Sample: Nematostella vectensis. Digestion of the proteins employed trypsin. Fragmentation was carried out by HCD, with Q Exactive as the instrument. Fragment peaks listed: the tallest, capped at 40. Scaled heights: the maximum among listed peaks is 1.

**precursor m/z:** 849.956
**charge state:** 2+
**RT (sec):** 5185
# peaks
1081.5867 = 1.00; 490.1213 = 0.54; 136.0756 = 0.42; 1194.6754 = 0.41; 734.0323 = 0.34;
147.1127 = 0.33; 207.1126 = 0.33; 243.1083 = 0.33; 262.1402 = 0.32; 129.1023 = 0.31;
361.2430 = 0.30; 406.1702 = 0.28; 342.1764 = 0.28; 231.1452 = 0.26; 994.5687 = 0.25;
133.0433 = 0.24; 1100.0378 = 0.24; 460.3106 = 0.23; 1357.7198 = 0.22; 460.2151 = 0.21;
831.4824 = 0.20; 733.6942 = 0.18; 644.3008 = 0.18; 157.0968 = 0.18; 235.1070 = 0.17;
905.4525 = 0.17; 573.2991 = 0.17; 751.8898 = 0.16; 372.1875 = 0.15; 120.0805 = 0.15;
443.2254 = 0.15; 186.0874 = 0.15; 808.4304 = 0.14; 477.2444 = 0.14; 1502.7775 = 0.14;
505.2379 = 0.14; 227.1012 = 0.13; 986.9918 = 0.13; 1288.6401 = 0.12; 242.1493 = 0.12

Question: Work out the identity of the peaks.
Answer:
y1	147.1127
y3	361.2430
y4	460.3106
y8	831.4824
y9	994.5687
y10	1081.5867
y11	1194.6754
y12	1357.7198
b2	157.0968
b4	342.1764
b5	505.2379
a2	129.1023
a5	477.2444
int(GQ)	186.0874
int(GGQ)	243.1083
int(NTGV)	372.1875
int(GGQY)	406.1702
Y immonium	136.0756

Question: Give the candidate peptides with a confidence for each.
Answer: VGGQYISYNTGVVTLK
Chance of being right: 99%

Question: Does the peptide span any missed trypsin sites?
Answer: No.

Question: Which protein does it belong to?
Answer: ADAM10 endopeptidase (NEMVEDRAFT_v1g175837, A7SZR7), residues 326 to 341.

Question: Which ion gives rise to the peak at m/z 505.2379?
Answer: The signal at m/z 505.2379 corresponds to b5, namely the first 5 residues (VGGQY), charge 1+.